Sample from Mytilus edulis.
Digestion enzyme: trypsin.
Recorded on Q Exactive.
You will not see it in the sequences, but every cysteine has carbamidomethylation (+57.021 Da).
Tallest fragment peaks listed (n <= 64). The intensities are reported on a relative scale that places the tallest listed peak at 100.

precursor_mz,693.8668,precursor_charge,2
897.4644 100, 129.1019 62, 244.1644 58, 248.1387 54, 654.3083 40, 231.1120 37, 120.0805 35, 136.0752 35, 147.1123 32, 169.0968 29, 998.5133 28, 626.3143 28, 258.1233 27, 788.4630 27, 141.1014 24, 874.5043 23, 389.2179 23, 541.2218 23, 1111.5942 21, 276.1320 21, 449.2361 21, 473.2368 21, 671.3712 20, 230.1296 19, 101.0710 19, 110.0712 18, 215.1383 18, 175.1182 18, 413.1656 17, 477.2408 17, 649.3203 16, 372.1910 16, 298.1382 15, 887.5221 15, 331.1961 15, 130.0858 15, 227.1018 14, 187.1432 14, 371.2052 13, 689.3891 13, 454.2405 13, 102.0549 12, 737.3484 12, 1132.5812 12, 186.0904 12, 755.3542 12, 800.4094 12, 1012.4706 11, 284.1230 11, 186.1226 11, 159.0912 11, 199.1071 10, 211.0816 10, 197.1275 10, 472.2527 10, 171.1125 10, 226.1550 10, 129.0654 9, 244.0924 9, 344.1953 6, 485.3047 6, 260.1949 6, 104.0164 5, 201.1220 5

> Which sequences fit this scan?
QFLTPEGEQLPK (confident)

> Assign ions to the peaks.
897.4644 [y8]; 129.1019 [y1-H2O]; 244.1644 [y2]; 248.1387 [a2]; 654.3083 [internal-PEGEQL]; 120.0805 [imm(F)]; 147.1123 [y1]; 998.5133 [y9]; 258.1233 [b2-H2O]; 389.2179 [b3]; 541.2218 [internal-PEGEQ]; 1111.5942 [y10]; 276.1320 [b2]; 449.2361 [y8²⁺]; 473.2368 [b4-NH3]; 671.3712 [y6]; 101.0710 [a1]; 215.1383 [internal-LT]; 413.1656 [internal-PEGE]; 372.1910 [b3-NH3]; 130.0858 [y1-NH3]; 227.1018 [internal-PE]; 187.1432 [internal-LT-CO]; 371.2052 [b3-H2O]; 102.0549 [imm(E)]; 800.4094 [y7]; 1012.4706 [b9-H2O]; 284.1230 [internal-PEG]; 199.1071 [internal-TP]; 197.1275 [internal-LT-H2O]; 472.2527 [b4-H2O]; 171.1125 [internal-TP-CO]; 226.1550 [y2-H2O]; 485.3047 [y4]

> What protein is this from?
RP-S18 (MEDL_47532, A0A8S3U1I6), residues 97 to 108.

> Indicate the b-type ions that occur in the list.
b2 and b3.